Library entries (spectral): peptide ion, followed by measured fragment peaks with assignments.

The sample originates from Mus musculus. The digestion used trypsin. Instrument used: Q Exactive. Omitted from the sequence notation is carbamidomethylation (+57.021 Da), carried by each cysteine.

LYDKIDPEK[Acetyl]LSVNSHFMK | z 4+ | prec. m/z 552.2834
110.071|13 = Imm-H
120.081|6 = Imm-F
126.091|70 = Imm-K(ac)-17
129.102|42 = y1-18
130.086|8 = y1-17
136.075|63 = Imm-Y
143.118|3 = Imm-K(ac)
147.113|13 = y1
159.113|13
187.144|33
199.107|5 = PE-28 internal
201.123|5 = LS internal
213.671|9
215.139|9
226.118|8
227.102|5 = PE internal
244.129|14 = DK internal
249.159|51 = a2
256.202|13
277.153|7 = b2
282.145|3 = EK[Acetyl]-18 internal
283.236|4
294.181|5
300.154|3 = EK[Acetyl] internal
305.621|7
339.140|3 = NSH internal
357.212|5 = DKI internal
397.208|17 = PEK[Acetyl] internal
425.221|10 = y3
472.240|16 = DKID internal
486.207|3 = NSHF internal
510.292|3 = PEK[Acetyl]L internal
512.235|3 = DPEK[Acetyl] internal
520.276|6 = b4
531.773|3 = y9^2
555.298|10
562.281|9 = y4
616.824|7 = y10^2
625.318|3
633.359|7 = b5
635.304|17
649.314|19 = y5
667.836|7
670.335|3
672.305|11
699.837|6
715.360|10
721.341|7
746.328|3 = y6-17
748.386|19 = b6
763.354|48 = y6
803.349|6
861.395|3
862.420|32 = y7
868.437|9
878.424|12
949.454|100 = y8
974.485|3 = b8
991.504|14
1031.500|18
1062.538|32 = y9
1377.672|5
1395.668|13
1458.741|22 = y12
Estimated probability: 99%